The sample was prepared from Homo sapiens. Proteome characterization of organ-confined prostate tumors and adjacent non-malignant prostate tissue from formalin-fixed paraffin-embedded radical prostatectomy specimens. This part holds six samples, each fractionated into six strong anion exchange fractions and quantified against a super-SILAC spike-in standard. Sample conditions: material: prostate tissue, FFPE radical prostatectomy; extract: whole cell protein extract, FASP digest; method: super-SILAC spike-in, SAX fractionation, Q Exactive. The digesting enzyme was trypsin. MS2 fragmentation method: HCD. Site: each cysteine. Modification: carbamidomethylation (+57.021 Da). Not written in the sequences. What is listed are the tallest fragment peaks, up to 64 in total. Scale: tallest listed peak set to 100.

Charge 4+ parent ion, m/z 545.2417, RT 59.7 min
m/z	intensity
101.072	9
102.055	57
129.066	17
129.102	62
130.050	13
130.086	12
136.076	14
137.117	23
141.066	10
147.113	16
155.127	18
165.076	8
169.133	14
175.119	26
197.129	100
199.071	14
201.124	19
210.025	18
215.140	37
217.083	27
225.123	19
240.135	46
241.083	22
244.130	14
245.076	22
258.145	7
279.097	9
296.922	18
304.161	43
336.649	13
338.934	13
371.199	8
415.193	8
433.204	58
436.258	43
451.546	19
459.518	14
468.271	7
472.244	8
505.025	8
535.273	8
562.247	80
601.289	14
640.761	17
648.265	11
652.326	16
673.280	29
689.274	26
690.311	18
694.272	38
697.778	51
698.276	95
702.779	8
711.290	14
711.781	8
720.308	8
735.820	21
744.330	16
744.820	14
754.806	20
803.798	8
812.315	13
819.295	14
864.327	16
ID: EKPVTDSN(+0.98)KDEEDQEEER
Probability: 95%
Close rivals: none
Elemental formula: C86H136N24O42; Explained intensity: 37%; Backbone bonds with an ion: 9 of 17; Precursor neutral mass: 2176.938 Da; Order taken from the database: E1-K2, P3-T5, N8-D13
Matched peaks: 101.072 is Imm-Q; 102.055 is a1; 175.119 is y1; 240.135 is b2-18; 258.145 is b2; 304.161 is y2; 336.649 is y5-18^2+; 415.193 is y3-18; 433.204 is y3; 436.258 is b4-18; 562.247 is y4; 652.326 is b6-18; 673.280 is y5-17; 690.311 is y5; 702.779 is y11-17^2+; 711.290 is y11^2+; 735.820 is b13-18^2+; 744.820 is b13^2+; 754.806 is y12^2+; 803.798 is y13-17^2+; 812.315 is y13^2+